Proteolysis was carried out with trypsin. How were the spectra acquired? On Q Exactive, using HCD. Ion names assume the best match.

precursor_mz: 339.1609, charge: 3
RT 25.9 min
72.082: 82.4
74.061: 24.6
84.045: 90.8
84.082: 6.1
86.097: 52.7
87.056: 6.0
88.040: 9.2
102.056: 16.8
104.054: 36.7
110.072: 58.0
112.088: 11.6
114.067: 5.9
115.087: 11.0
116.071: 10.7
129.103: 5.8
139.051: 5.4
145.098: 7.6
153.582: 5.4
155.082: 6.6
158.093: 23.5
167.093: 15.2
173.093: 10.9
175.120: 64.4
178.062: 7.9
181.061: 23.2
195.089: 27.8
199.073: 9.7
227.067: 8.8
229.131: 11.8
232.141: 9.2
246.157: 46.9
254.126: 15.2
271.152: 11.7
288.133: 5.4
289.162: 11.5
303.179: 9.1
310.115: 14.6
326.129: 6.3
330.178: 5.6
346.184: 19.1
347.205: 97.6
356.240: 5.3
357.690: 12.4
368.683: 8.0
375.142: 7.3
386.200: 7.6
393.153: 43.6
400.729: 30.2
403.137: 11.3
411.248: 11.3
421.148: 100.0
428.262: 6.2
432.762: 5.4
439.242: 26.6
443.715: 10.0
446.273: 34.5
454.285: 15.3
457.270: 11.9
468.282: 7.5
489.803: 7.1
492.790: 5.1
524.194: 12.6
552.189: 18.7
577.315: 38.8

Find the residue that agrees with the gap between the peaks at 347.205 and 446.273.
Peak-to-peak difference 99.068; matches valine (V), residue mass 99.068.

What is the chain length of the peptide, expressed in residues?
Peptide length = 9 residues.

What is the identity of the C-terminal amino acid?
Arginine, symbol R.

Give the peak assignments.
72.082 imm. V, 74.061 imm. T, 84.045 imm. E-18, 88.040 imm. D, 102.056 a1, 104.054 imm. M, 110.072 imm. H, 112.088 imm. R-17, 145.098 int(TA-28), 155.082 int(TA-18), 158.093 y1-17, 167.093 int(GH-28), 173.093 int(TA), 175.120 y1, 195.089 int(GH), 227.067 b2-18, 229.131 y2-17, 246.157 y2, 289.162 y5^2, 310.115 int(DGH), 326.129 b6-18^2, 330.178 y3-17, 347.205 y3, 357.690 y6^2, 386.200 y7^2, 421.148 b4-18, 428.262 y4-18, 443.715 y8^2, 446.273 y4, 552.189 b5-18, 577.315 y5

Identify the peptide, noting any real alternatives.
  EDGHMVTAR, probability 0.99

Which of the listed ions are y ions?
y1, y2, y3, y4, y5, y6, y7 and y8.

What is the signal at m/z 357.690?
mz=357.690; ion=y6^2; description=the last 6 residues (HMVTAR), charge 2+